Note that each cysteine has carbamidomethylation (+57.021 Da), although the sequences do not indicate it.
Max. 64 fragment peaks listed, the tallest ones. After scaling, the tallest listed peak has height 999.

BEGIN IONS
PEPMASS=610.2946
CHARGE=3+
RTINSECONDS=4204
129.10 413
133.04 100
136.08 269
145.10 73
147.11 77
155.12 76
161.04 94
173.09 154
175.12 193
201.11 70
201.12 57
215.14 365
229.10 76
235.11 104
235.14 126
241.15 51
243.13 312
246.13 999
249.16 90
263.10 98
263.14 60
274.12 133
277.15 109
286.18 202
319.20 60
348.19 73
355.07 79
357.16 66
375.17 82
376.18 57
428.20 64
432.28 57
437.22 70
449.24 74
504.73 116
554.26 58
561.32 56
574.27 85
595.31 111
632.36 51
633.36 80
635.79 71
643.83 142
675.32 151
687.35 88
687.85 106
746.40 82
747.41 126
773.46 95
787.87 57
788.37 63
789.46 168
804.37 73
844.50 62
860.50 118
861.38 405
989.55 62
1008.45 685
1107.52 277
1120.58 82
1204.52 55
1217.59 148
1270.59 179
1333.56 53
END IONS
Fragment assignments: 175.12 is y1, 437.22 is y3, 574.27 is y4, 675.32 is y5, 804.37 is y6, 861.38 is y7, 1008.45 is y8, 504.73 is y8^2, 1107.52 is y9, 554.26 is y9^2, 1270.59 is y10, 635.79 is y10^2, 274.12 is b2, 375.17 is b3, 357.16 is b3-18, 428.20 is b4-18, 133.04 is a1, 246.13 is a2, 145.10 is internal-TA-28, 173.09 is internal-TA, 215.14 is internal-IT, 235.11 is internal-FD-28, 235.14 is internal-YV-28, 249.16 is internal-LY-28, 263.10 is internal-FD, 263.14 is internal-YV, 277.15 is internal-LY, 286.18 is internal-ITA, 348.19 is internal-ALY, 449.24 is internal-TALY, 136.08 is imm. Y
Sequence: CITALYVFGETHFDR, secure
Modified residues: only the fixed ones
Chemical formula: C83H121N21O24S
Monoisotopic mass: 1827.8614 Da
Mass error: +0.3 ppm
Bonds covered: 11 of 14
Species: Mus musculus
Precursor neutral mass: 1827.862 Da

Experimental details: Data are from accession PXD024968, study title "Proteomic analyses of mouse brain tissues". Sampled organism(s): Mus musculus. Proteolytic enzyme: trypsin. The instrument in this experiment was Q Exactive HF; ions were fragmented by HCD.